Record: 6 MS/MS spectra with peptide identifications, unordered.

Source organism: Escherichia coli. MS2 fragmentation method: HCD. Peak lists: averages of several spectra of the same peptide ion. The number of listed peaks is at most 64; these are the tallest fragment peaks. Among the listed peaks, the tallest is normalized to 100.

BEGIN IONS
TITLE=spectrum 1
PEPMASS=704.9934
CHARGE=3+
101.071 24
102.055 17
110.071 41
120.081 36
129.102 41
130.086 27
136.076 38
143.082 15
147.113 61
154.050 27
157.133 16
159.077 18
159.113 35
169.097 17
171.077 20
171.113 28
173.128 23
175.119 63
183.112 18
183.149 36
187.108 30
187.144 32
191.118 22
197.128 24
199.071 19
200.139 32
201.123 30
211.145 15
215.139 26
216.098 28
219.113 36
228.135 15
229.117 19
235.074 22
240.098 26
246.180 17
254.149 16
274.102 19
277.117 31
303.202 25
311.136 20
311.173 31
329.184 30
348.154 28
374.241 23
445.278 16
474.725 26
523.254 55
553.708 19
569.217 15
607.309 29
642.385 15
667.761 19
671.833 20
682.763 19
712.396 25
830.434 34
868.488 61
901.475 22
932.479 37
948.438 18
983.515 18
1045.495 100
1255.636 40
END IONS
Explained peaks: {"147.11": "y1 +K", "246.18": "y2 +V", "303.20": "y3 +G", "374.24": "y4 +A", "445.28": "y5 +A", "830.43": "y9", "901.48": "y10 +A", "187.11": "b2 +VS", "129.10": "y1-H2O", "130.09": "y1-NH3", "607.31": "y13-NH3++", "169.10": "b2-H2O", "159.11": "a2", "101.07": "imm(Q)", "102.06": "imm(E)"}
Top candidate: VSDAASNDTESLAGAEQAAGVK + a sodium ion in place of a proton (+21.982 Da) (site open), probability 90%
From protein: Periplasmic chaperone PpiD (ppiD, P0ADY1)
Taxon: Escherichia coli

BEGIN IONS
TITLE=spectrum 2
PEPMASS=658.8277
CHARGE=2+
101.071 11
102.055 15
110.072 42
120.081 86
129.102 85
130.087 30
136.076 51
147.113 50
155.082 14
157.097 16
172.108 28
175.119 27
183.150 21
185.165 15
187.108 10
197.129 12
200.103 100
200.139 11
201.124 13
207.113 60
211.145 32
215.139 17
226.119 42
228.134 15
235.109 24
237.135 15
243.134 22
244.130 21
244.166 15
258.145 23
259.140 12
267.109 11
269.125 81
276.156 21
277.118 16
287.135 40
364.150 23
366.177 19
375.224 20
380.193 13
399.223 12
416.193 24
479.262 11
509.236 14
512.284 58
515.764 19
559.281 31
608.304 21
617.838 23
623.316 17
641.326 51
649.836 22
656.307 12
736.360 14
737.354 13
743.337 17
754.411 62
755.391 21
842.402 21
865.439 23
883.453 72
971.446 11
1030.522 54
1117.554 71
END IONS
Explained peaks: {"147.11": "y1 +K", "276.16": "y2 +E", "375.22": "y3 +V", "512.28": "y4 +H", "641.33": "y5 +E", "754.41": "y6 +I", "883.45": "y7 +E", "1030.52": "y8 +F", "515.76": "y8++", "1117.55": "y9 +S", "559.28": "y9++", "200.10": "b2 +[Carbamyl]-GV", "287.14": "b3 +S", "129.10": "y1-H2O", "130.09": "y1-NH3", "258.15": "y2-H2O", "623.32": "y5-H2O", "865.44": "y7-H2O", "269.13": "b3-H2O", "416.19": "b4-H2O", "172.11": "a2", "259.14": "a3", "187.11": "int. VS", "207.11": "int. SF-CO", "215.14": "int. EI-CO", "235.11": "int. SF", "237.14": "int. HV", "243.13": "int. EI", "267.11": "int. EH", "277.12": "int. FE", "364.15": "int. SFE", "366.18": "int. EHV", "380.19": "int. IEH", "479.26": "int. IEHV", "509.24": "int. EIEH", "102.06": "imm(E)", "110.07": "imm(H)", "120.08": "imm(F)"}
Top candidate: [Carbamyl]-GVSFEIEHVEK, probability 99%
Modified residues: carbamylation on the N-terminus
From protein: Stringent starvation protein A (sspA, P0ACA3)
Taxon: Escherichia coli

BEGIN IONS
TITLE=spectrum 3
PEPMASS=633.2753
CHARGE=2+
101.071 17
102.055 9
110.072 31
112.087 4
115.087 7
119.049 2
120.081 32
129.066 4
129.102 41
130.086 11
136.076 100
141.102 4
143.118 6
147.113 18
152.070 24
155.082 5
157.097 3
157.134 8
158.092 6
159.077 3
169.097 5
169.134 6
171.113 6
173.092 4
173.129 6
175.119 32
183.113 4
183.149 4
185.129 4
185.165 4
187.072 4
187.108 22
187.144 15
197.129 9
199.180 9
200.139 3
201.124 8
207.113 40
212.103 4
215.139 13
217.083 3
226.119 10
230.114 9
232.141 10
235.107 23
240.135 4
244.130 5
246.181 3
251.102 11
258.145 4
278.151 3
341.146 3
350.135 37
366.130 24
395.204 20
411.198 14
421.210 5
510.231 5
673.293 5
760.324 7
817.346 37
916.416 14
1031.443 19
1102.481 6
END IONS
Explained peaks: {"175.12": "y1 +R", "232.14": "y2 +G", "395.20": "y3 +Y", "510.23": "y4 +D", "673.29": "y5 +F[Oxidation]", "760.32": "y6 +S", "817.35": "y7 +G", "916.42": "y8 +V", "1031.44": "y9 +D", "1102.48": "y10 +A", "235.11": "b2 +YA", "350.14": "b3 +D", "158.09": "y1-NH3", "207.11": "a2", "129.10": "int. VG-CO", "157.10": "int. VG", "159.08": "int. AD-CO", "187.07": "int. AD", "226.12": "int. VGS-H2O", "244.13": "int. VGS", "251.10": "int. SF[Oxidation]", "366.13": "int. SF[Oxidation]D", "112.09": "imm(R-NH3)", "120.08": "imm(F)", "136.08": "imm(Y)"}
Top candidate: YADVGSF[Oxidation]DYGR, probability 99%
Modified residues: oxidation on F7
From protein: Outer membrane porin F (ompF, P02931)
Taxon: Escherichia coli

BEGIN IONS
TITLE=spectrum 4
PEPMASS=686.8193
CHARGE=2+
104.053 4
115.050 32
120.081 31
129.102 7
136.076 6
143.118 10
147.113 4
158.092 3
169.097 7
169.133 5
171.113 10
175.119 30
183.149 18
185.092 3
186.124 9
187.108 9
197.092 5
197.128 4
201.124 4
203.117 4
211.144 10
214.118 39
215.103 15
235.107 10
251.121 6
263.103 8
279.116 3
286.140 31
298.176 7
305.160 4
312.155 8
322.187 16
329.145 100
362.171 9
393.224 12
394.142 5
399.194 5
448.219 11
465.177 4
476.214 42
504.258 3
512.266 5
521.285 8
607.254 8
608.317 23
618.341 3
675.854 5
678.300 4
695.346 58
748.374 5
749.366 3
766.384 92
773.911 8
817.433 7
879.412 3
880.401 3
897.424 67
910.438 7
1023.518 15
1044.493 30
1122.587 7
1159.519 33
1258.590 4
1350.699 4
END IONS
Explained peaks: {"175.12": "y1 +R", "322.19": "y2 +F", "393.22": "y3 +A", "521.29": "y4 +Q", "608.32": "y5 +S", "695.35": "y6 +S", "766.38": "y7 +A", "897.42": "y8 +M", "1044.49": "y9 +F", "1159.52": "y10 +D", "1258.59": "y11 +V", "115.05": "b1 +[Carbamyl]-A", "214.12": "b2 +V", "329.15": "b3 +D", "476.21": "b4 +F", "607.25": "b5 +M", "158.09": "y1-NH3", "305.16": "y2-NH3", "504.26": "y4-NH3", "748.37": "y7-H2O", "879.41": "y8-H2O", "880.40": "y8-NH3", "186.12": "a2", "448.22": "a4", "187.11": "int. VD-CO", "215.10": "int. VD", "235.11": "int. DF-CO", "251.12": "int. FM-CO", "263.10": "int. DF", "279.12": "int. FM", "362.17": "int. VDF", "394.14": "int. DFM", "465.18": "int. DFMA", "104.05": "imm(M)", "120.08": "imm(F)", "749.37": "y7-H2O isotope"}
Top candidate: [Carbamyl]-AVDFMASSQAFR, probability 99%
Modified residues: carbamylation on the N-terminus
From protein: Uncharacterized protein YibT (yibT, Q2M7R5)
Taxon: Escherichia coli

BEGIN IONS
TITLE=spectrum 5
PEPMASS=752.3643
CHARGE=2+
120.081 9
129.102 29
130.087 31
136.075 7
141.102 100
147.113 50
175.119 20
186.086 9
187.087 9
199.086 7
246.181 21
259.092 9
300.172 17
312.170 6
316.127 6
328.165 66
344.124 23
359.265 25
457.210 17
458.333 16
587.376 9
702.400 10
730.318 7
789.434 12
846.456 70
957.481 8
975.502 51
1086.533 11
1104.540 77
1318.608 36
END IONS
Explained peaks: {"147.11": "y1 +K", "246.18": "y2 +V", "359.27": "y3 +L", "458.33": "y4 +V", "587.38": "y5 +E", "702.40": "y6 +D", "789.43": "y7 +S", "846.46": "y8 +G", "975.50": "y9 +E", "1104.54": "y10 +E", "129.10": "y1-H2O", "130.09": "y1-NH3", "957.48": "y9-H2O", "1086.53": "y10-H2O", "259.09": "int. EE", "316.13": "int. WE"}
Top candidate: [Succinyl]-IWEEGSDEVLVK, probability 99%
Modified residues: succinylation on the N-terminus
From protein: Uncharacterized protein YccJ (yccJ, P0AB14)
Taxon: Escherichia coli

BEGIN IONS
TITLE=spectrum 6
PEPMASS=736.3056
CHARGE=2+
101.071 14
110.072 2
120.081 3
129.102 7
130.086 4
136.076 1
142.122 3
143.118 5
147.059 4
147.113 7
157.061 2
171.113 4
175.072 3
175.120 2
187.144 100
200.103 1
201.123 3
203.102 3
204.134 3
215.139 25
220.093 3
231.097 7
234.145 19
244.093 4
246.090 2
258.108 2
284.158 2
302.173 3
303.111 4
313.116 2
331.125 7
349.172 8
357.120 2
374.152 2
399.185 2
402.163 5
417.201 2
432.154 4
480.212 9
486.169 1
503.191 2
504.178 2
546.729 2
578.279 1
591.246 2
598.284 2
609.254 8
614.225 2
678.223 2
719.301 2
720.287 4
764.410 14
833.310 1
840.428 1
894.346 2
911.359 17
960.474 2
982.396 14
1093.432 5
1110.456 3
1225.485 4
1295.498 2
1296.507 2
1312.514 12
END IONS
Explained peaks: {"147.11": "y1 +K", "234.15": "y2 +S", "349.17": "y3 +D", "480.21": "y4 +M", "609.25": "y5 +E", "215.14": "b2 +TL", "302.17": "b3 +S", "417.20": "b4 +D", "129.10": "y1-H2O", "130.09": "y1-NH3", "591.25": "y5-H2O", "719.30": "y6-H2O", "720.29": "y6-NH3", "284.16": "b3-H2O", "399.19": "b4-H2O", "598.28": "b6-H2O", "187.14": "a2", "200.10": "int. QA", "201.12": "int. LS", "244.09": "int. DQ", "258.11": "int. QE", "313.12": "int. SDQ-H2O", "331.13": "int. SDQ", "402.16": "int. SDQA", "504.18": "int. QEMD", "101.07": "imm(Q)"}
Top candidate: TLSDQAC[Oxidation]QEMDSK, probability 99%
Modified residues: oxidation on C7
From protein: Metalloprotease LoiP (loiP, P25894)
Taxon: Escherichia coli